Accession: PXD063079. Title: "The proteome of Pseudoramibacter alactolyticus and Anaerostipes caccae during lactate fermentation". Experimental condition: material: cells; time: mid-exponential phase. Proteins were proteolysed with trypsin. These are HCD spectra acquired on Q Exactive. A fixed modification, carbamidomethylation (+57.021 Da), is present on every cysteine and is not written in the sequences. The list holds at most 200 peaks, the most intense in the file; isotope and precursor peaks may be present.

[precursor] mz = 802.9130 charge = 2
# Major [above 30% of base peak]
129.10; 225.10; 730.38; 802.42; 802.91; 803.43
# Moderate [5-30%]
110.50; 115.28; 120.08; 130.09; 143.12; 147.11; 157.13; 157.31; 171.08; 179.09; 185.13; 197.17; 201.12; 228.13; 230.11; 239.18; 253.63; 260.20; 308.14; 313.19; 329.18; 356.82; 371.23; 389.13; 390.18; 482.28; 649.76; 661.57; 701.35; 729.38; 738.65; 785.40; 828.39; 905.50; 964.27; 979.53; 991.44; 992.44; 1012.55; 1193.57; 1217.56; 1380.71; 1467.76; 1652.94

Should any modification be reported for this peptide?
None.

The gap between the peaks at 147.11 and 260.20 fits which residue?
Peak-to-peak difference 113.09; matches leucine or isoleucine (L/I), residue mass 113.08.

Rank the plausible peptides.
HSTVQFQNFQQIK
Estimated confidence: high

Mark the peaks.
120.08: F immonium
129.10: y1-H2O
130.09: y1-NH3
147.11: y1
225.10: b2
260.20: y2
308.14: b3-H2O
329.18: int. TVQ
371.23: y3-NH3
390.18: int. FQN
802.91: precursor^2
828.39: b7
905.50: y7
1217.56: b10
1380.71: y11
1467.76: y12

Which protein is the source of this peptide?
Intein C-terminal splicing region (ANACAC_02886, B0MHC4, Anaerostipes caccae), residues 252 to 264.

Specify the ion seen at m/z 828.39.
The m/z 828.39 peak is b7, meaning the first 7 residues (HSTVQFQ), charge 1+.

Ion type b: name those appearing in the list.
b2, b7 and b10.

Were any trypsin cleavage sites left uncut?
None.